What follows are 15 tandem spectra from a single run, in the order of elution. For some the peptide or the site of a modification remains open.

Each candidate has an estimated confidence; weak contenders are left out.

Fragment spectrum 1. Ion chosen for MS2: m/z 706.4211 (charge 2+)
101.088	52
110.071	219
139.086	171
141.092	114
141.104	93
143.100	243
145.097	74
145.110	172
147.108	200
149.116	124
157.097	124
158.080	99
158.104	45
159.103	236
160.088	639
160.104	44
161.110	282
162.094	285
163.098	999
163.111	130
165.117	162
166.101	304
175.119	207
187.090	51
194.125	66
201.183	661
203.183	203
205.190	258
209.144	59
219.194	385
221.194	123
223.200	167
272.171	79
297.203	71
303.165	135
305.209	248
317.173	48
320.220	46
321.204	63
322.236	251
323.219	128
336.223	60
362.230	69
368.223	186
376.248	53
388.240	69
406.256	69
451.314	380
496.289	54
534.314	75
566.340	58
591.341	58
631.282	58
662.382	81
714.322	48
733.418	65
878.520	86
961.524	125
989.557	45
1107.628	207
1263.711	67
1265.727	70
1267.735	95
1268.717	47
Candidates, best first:
* [iTRAQ8plex]-TQGAALDK[iTRAQ8plex]: 90%
Peaks accounted for: 451.314 [y1]; 305.209 [whole tag]; 961.524 [b7]; 878.520 [y6]; 662.382 [b4]; 534.314 [b2]; 406.256 [b1]; 733.418 [b5]; 566.340 [y2]; 591.341 [b3]; 989.557 [y7-17]

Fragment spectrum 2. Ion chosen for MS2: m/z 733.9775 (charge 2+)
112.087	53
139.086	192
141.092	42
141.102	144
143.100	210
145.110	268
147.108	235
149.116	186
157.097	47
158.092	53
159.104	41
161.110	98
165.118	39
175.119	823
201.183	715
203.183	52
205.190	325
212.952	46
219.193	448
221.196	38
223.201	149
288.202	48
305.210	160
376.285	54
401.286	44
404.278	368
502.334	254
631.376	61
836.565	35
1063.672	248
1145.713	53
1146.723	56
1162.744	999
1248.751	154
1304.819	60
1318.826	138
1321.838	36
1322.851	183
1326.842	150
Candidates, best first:
* [iTRAQ8plex]-VK[iTRAQ8plex]ETLLR: 98%
Peaks accounted for: 175.119 [y1]; 404.278 [b1]; 502.334 [y4]; 1063.672 [y6]; 305.210 [whole tag]; 631.376 [y5]; 376.285 [a1]; 158.092 [y1-17]; 112.087 [immonium R-17]; 288.202 [y2]; 401.286 [y3]

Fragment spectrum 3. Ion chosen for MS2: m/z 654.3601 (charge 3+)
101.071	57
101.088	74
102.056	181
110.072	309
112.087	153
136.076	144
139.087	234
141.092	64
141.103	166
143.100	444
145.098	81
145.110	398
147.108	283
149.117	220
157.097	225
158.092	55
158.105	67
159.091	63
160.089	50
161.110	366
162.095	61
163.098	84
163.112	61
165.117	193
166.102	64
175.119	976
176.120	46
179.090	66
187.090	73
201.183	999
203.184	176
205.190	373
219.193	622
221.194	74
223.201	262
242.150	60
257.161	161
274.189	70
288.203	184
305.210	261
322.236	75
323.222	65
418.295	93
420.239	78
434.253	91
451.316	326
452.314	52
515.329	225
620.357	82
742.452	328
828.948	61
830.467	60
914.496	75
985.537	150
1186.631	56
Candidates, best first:
* [iTRAQ8plex]-SLDRAEAGDNLGALVR: 90%
Peaks accounted for: 175.119 [y1]; 742.452 [y7]; 305.210 [whole tag]; 515.329 [y5]; 102.056 [immonium E]; 257.161 [y2-17]; 112.087 [immonium R-17]; 985.537 [y10]; 620.357 [b3]; 420.239 [y8-18^2+]; 914.496 [y9]; 274.189 [y2]; 830.467 [b5-17]; 242.150 [int(LGA)]; 158.092 [y1-17]; 176.120 [y1 isotope]

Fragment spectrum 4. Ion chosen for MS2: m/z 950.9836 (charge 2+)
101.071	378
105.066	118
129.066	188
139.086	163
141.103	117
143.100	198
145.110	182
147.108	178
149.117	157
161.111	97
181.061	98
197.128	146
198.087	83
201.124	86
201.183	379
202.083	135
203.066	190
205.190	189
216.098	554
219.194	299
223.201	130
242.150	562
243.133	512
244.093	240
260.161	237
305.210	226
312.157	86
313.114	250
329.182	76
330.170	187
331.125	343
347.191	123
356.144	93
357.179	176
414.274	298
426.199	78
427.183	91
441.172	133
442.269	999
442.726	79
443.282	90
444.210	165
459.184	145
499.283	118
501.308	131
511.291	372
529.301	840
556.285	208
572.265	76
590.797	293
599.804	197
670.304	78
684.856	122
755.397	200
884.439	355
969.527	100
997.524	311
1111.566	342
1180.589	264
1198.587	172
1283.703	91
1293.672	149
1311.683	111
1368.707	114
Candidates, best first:
* [iTRAQ8plex]-HSPEELNSLGADSQL: 99%
Peaks accounted for: 442.269 [b1]; 529.301 [b2]; 242.150 [y2-18]; 216.098 [int(SQ)]; 243.133 [y2-17]; 101.071 [immonium Q]; 511.291 [b2-18]; 884.439 [b5]; 331.125 [int(DSQ)]; 1111.566 [b7]; 997.524 [b6]; 414.274 [a1]; 590.797 [b8-18^2+]; 1180.589 [b8-18]; 313.114 [int(DSQ-18)]; 244.093 [int(GAD)]; 260.161 [y2]; 305.210 [whole tag]; 556.285 [b7^2+]; 755.397 [b4]; 599.804 [b8^2+]; 203.066 [int(DS)]; 129.066 [int(GA)]; 330.170 [y3-17]; 357.179 [int(ELN)]; 1198.587 [b8]; 444.210 [y4-18]; 1293.672 [b9-18]; 202.083 [int(NS)]; 501.308 [a2]; 347.191 [y3]; 684.856 [b10^2+]; 1368.707 [b10]; 1311.683 [b9]; 969.527 [a6]; 356.144 [int(PEE)]; 201.124 [int(SL)]; 198.087 [int(SQ-18)]; 670.304 [int(PEELNS)]; 572.265 [y6-18]; 329.182 [y3-18]

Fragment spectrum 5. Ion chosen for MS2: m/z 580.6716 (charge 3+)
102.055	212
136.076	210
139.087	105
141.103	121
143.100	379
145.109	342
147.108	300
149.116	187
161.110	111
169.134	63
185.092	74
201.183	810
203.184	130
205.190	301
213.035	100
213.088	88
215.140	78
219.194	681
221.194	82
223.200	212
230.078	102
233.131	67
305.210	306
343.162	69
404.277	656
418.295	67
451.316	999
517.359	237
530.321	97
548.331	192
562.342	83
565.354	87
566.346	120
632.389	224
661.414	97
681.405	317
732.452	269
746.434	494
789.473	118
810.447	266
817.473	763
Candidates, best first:
* [iTRAQ8plex]-VLDNAIETEK[iTRAQ8plex]: 99%
Peaks accounted for: 451.316 [y1]; 817.473 [b5]; 404.277 [b1]; 746.434 [b4]; 681.405 [y3]; 305.210 [whole tag]; 810.447 [y4]; 517.359 [b2]; 632.389 [b3]; 102.055 [immonium E]; 789.473 [a5]; 562.342 [y2-18]; 343.162 [int(LDN)]

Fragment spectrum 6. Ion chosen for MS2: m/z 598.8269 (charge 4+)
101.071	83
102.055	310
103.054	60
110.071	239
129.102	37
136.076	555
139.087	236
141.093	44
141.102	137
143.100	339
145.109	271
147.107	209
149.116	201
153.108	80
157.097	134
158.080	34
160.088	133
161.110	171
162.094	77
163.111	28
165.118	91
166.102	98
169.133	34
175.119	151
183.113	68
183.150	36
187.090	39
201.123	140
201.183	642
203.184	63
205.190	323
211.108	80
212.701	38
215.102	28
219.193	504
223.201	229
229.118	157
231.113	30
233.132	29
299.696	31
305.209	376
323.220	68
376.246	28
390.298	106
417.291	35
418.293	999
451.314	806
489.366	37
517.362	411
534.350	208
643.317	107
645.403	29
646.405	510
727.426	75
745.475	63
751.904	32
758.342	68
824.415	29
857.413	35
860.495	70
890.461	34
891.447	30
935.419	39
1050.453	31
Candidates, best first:
* [iTRAQ8plex]-IVEVDSGVRQDYEFK[iTRAQ8plex]: 99%
Peaks accounted for: 418.293 [b1]; 451.314 [y1]; 136.076 [immonium Y]; 646.405 [b3]; 517.362 [b2]; 305.209 [whole tag]; 102.055 [immonium E]; 390.298 [a1]; 101.071 [immonium Q]; 727.426 [y3]; 860.495 [b5]; 745.475 [b4]; 489.366 [a2]; 751.904 [b11^2+]; 299.696 [y2^2+]; 824.415 [y11^2+]

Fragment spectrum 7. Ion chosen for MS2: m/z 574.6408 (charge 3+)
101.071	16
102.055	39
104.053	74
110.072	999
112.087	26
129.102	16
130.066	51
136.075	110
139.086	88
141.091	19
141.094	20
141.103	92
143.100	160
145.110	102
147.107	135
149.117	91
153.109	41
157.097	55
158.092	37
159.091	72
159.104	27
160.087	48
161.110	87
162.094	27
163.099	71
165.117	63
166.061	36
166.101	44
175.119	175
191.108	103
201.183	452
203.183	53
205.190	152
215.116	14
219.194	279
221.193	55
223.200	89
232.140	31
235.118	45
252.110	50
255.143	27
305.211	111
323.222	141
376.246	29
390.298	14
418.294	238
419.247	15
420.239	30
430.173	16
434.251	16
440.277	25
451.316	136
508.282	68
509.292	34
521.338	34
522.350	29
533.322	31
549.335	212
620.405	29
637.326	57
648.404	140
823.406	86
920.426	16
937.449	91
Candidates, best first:
* [iTRAQ8plex]-LMVHNWEYLGR: 99%
Peaks accounted for: 110.072 [immonium H]; 418.294 [b1]; 549.335 [b2]; 175.119 [y1]; 648.404 [b3]; 305.211 [whole tag]; 136.075 [immonium Y]; 937.449 [y7]; 823.406 [y6]; 104.053 [immonium M]; 159.091 [immonium W]; 508.282 [y4]; 637.326 [y5]; 252.110 [int(HN)]; 102.055 [immonium E]; 158.092 [y1-17]; 521.338 [a2]; 232.140 [y2]; 620.405 [a3]; 112.087 [immonium R-17]; 430.173 [int(NWE)]; 920.426 [y7-17]; 215.116 [y2-17]; 390.298 [a1]

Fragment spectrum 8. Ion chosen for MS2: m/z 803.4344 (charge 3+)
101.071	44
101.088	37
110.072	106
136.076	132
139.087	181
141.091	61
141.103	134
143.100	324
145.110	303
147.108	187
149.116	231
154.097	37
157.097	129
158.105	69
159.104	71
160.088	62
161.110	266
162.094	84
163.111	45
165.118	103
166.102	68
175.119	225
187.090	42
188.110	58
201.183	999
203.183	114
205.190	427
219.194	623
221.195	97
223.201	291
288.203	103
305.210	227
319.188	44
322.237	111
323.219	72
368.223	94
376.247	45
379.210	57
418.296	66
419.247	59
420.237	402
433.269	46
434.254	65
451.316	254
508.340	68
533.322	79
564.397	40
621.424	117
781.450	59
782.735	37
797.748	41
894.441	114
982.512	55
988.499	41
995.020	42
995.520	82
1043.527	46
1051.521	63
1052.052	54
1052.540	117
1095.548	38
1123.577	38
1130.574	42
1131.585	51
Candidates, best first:
* [iTRAQ8plex]-DLSSQFYLREEDLGK[iTRAQ8plex]: 90%
Peaks accounted for: 420.237 [b1]; 451.316 [y1]; 305.210 [whole tag]; 136.076 [immonium Y]; 621.424 [y3]; 894.441 [b12^2+]; 995.520 [y14^2+ isotope]; 533.322 [b2]; 508.340 [y2]; 982.512 [b6]; 101.071 [immonium Q]; 995.020 [y14^2+]; 797.748 [prec-17^3+]

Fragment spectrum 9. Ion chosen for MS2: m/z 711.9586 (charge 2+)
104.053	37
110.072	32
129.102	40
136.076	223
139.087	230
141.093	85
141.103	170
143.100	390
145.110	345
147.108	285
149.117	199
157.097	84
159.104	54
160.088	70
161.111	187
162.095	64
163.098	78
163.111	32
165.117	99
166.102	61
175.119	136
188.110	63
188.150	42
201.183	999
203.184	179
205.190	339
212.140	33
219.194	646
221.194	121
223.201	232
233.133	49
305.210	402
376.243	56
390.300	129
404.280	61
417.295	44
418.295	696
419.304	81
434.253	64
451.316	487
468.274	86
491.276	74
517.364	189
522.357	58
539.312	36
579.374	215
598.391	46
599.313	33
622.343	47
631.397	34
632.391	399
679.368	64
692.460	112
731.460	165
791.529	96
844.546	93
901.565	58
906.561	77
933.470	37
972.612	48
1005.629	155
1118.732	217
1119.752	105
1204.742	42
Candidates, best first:
* [iTRAQ8plex]-IVDVLGAK[iTRAQ8plex]: 99%
Peaks accounted for: 418.295 [b1]; 451.316 [y1]; 305.210 [whole tag]; 632.391 [b3]; 579.374 [y3]; 517.364 [b2]; 731.460 [b4]; 1005.629 [y7]; 390.300 [a1]; 692.460 [y4]; 791.529 [y5]; 844.546 [b5]; 906.561 [y6]; 522.357 [y2]; 901.565 [b6]; 972.612 [b7]

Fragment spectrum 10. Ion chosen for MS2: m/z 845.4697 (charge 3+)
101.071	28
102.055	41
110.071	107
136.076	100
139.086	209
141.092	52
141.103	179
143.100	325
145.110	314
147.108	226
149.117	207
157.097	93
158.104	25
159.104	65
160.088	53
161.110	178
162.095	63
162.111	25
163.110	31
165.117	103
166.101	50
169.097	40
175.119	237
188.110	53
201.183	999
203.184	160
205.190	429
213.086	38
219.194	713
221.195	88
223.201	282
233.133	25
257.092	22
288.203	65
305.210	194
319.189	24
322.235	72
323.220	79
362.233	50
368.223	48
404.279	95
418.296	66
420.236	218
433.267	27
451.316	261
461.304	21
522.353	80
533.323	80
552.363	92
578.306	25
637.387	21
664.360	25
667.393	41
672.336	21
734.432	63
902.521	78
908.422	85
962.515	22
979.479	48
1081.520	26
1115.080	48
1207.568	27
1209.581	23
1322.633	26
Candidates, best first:
* [iTRAQ8plex]-DIMEDAIDDK[iTRAQ8plex]LDTK[iTRAQ8plex]: 90%
Peaks accounted for: 451.316 [y1]; 420.236 [b1]; 305.210 [whole tag]; 552.363 [y2]; 908.422 [b5]; 533.323 [b2]; 979.479 [b6]; 667.393 [y3]; 102.055 [immonium E]; 1207.568 [b8]; 1322.633 [b9]; 664.360 [b3]

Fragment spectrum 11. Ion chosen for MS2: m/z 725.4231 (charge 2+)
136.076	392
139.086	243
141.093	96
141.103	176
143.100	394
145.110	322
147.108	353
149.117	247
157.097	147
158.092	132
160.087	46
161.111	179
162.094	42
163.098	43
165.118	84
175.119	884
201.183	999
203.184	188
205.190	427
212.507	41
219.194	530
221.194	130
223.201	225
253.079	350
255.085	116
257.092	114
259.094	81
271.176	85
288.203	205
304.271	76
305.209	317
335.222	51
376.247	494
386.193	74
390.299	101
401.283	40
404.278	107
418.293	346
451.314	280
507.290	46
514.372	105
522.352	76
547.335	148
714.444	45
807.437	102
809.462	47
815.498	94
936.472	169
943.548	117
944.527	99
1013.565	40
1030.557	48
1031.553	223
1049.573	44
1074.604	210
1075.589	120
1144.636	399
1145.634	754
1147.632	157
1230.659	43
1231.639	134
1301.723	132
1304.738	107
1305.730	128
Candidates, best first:
* [iTRAQ8plex]-AMQTAEIILR: 99%
Peaks accounted for: 175.119 [y1]; 1145.634 [b8-17]; 376.247 [b1]; 1144.636 [b8-18]; 1031.553 [b7-18]; 1074.604 [y9]; 288.203 [y2]; 936.472 [b6]; 158.092 [y1-17]; 943.548 [y8]; 514.372 [y4]; 807.437 [b5]; 815.498 [y7]; 271.176 [y2-17]; 507.290 [b2]; 714.444 [y6]; 1049.573 [b7]; 401.283 [y3]

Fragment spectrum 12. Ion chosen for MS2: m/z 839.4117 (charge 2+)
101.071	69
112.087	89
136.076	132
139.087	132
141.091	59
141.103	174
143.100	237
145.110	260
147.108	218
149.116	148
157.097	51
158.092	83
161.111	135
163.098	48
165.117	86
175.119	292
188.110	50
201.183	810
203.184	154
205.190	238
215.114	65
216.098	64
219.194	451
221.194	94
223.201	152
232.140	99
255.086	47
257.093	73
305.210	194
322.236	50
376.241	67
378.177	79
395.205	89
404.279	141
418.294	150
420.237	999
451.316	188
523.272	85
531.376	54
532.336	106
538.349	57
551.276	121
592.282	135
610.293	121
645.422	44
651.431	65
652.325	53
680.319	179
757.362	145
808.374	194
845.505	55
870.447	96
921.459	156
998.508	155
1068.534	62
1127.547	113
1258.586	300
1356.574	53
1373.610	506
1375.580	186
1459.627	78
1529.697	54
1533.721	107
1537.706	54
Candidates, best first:
* [iTRAQ8plex]-DMEQLFSQYGR: 99%
Peaks accounted for: 420.237 [b1]; 1258.586 [y10]; 175.119 [y1]; 305.210 [whole tag]; 808.374 [b4]; 680.319 [b3]; 921.459 [b5]; 998.508 [y8]; 757.362 [y6]; 592.282 [y5-18]; 136.076 [immonium Y]; 610.293 [y5]; 551.276 [b2]; 1127.547 [y9]; 232.140 [y2]; 870.447 [y7]; 395.205 [y3]; 112.087 [immonium R-17]; 158.092 [y1-17]; 378.177 [y3-17]; 101.071 [immonium Q]; 215.114 [y2-17]; 1068.534 [b6]; 652.325 [a3]

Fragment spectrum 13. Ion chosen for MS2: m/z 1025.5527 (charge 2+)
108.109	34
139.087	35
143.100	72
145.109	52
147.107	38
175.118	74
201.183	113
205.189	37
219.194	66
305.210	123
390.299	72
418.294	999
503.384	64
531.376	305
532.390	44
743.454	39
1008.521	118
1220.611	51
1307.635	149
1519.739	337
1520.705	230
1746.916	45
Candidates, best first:
* [iTRAQ8plex]-LIPDSPDVQALMYQR: 90%
Peaks accounted for: 418.294 [b1]; 531.376 [b2]; 1307.635 [y11]; 305.210 [whole tag]; 1008.521 [y8]; 175.118 [y1]; 390.299 [a1]; 503.384 [a2]; 1220.611 [y10]; 743.454 [b4]

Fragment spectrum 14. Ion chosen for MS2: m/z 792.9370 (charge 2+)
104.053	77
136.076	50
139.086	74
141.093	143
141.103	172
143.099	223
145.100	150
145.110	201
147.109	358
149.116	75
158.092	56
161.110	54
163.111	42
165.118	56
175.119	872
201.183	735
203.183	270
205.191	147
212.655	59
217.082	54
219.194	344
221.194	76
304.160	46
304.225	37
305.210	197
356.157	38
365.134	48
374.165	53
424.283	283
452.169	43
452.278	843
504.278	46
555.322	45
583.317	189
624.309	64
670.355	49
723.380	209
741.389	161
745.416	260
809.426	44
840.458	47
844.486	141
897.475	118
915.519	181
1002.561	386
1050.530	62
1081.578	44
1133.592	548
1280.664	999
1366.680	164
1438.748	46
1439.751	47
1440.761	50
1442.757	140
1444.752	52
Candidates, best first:
* [iTRAQ8plex]-FMSAVGLALSER: 99%
Peaks accounted for: 175.119 [y1]; 452.278 [b1]; 1133.592 [y11]; 1002.561 [y10]; 424.283 [a1]; 745.416 [y7]; 723.380 [b4-18]; 305.210 [whole tag]; 583.317 [b2]; 915.519 [y9]; 741.389 [b4]; 844.486 [y8]; 897.475 [b6]; 104.053 [immonium M]; 158.092 [y1-17]; 217.082 [int(SE)]; 374.165 [y3-17]; 670.355 [b3]; 840.458 [b5]; 504.278 [y4]; 304.160 [y2]; 555.322 [a2]

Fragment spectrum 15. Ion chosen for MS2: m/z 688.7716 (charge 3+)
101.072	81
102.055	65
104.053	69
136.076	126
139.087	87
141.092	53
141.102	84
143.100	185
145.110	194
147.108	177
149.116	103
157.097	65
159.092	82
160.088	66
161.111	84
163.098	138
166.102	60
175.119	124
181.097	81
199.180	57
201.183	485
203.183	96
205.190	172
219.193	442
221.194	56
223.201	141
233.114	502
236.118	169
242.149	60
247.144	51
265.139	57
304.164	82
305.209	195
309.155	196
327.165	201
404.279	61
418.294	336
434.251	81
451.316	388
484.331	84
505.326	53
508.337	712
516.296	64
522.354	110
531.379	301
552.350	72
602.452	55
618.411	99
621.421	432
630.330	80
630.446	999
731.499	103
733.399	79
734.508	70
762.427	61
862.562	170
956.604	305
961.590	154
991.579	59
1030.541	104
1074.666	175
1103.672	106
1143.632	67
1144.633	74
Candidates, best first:
* [iTRAQ8plex]-LLVPTQFVGAIIGK[iTRAQ8plex]: 75%
* [iTRAQ8plex]-ILVPTQFVGAIIGK[iTRAQ8plex]: 25%
The I/L forms fit the peaks equally well.
Peaks accounted for, taking the likeliest candidate: 630.446 [b3]; 508.337 [y2]; 621.421 [y3]; 451.316 [y1]; 418.294 [b1]; 956.604 [b6]; 531.379 [b2]; 327.165 [int(PTQ)]; 309.155 [int(PTQ-18)]; 305.209 [whole tag]; 862.562 [y6]; 1103.672 [b7]; 304.164 [int(FVG)]; 101.072 [immonium Q]; 734.508 [y4]; 242.149 [int(GAI)]; 602.452 [a3]

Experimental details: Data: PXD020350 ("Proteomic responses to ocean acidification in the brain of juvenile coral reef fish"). The analysed material came from Acanthochromis polyacanthus. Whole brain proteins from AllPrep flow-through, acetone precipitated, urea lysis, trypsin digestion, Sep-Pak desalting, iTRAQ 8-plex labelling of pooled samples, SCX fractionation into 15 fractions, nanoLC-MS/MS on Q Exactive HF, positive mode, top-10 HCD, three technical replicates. Sample conditions: material: whole brain; time: juvenile, 5 weeks old; extract: protein, tryptic peptides, SCX fractionated; mixed channels: control and elevated CO2 (short-term, long-term, inter-generational) for sensitive and tolerant parental phenotypes. Enzymatic digestion was performed using trypsin. Instrument | Q Exactive HF.